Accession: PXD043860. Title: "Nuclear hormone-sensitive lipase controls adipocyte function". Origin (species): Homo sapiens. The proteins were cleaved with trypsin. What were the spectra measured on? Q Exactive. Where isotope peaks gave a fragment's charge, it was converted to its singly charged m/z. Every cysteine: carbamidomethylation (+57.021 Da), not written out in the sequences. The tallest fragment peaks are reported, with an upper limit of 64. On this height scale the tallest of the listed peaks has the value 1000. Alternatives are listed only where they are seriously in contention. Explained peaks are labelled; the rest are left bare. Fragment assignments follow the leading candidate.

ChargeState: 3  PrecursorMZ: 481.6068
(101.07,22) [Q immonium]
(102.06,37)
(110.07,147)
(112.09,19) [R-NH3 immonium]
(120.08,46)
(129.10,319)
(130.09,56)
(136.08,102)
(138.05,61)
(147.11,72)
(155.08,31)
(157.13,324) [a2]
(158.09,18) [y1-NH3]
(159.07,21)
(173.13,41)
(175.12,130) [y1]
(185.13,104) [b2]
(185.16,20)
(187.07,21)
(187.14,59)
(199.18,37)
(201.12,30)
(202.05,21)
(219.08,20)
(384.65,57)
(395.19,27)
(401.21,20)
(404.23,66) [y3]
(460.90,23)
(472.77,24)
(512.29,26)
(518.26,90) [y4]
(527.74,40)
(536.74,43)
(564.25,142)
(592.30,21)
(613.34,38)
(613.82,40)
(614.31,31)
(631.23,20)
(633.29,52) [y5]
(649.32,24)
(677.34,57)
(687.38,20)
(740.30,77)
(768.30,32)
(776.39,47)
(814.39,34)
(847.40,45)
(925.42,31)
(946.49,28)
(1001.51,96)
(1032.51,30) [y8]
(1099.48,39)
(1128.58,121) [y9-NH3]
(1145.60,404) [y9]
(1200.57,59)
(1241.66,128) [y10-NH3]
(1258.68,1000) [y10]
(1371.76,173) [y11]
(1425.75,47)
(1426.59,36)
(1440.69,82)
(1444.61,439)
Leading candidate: ALILRDKDNTQR
Confidence: very high
Formula: C60H107N21O20
Calculated monoisotopic mass: 1441.8001 Da
Matched intensity: 48%
Bonds covered: 8 of 11
Species: Homo sapiens
Neutral mass: 1441.799 Da